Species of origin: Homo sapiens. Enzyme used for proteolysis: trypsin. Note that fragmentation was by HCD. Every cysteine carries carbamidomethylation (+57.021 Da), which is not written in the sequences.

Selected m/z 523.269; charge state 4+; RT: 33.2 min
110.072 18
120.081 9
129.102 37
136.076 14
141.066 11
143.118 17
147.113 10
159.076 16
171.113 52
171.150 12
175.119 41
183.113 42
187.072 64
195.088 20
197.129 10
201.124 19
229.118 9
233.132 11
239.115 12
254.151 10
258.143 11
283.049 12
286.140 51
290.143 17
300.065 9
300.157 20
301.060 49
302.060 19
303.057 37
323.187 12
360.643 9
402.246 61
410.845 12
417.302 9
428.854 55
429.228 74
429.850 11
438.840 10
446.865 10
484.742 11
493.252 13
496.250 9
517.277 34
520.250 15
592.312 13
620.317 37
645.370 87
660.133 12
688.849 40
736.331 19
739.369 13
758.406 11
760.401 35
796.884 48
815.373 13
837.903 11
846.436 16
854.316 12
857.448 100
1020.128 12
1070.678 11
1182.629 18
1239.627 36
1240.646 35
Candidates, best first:
  LGEVVN(deam)THGPVEPDKDNIR (confidence 99%)
PTMs: deamidation on N6
Matched intensity: 63%
Bond coverage: 14 of 18
Species: Homo sapiens
Neutral mass: 2089.047 Da
Residues whose order the peaks leave open: L1-G2, P10-E12, N17-I18
Annotated peaks: Imm-H (110.072) | a2 (143.118) | int(GE-CO) (159.076) | b2 (171.113) | y1 (175.119) | int(GE) (187.072) | int(HG) (195.088) | int(PV) (197.129) | int(EV-CO) (201.124) | int(EV) (229.118) | int(TH) (239.115) | int(GPV) (254.151) | int(GEV) (286.140) | b3 (300.157) | y5 2+ (323.187) | y3 (402.246) | y7 2+ (429.228) | y8-H2O 2+ (484.742) | y13 3+ (493.252) | y4 (517.277) | y11 2+ (620.317) | y5 (645.370) | y12 2+ (688.849) | y13 2+ (739.369) | y6 (760.401) | y14 2+ (796.884) | y15-NH3 2+ (837.903) | y15 2+ (846.436) | y7 (857.448) | y10 (1182.629) | y11 (1239.627)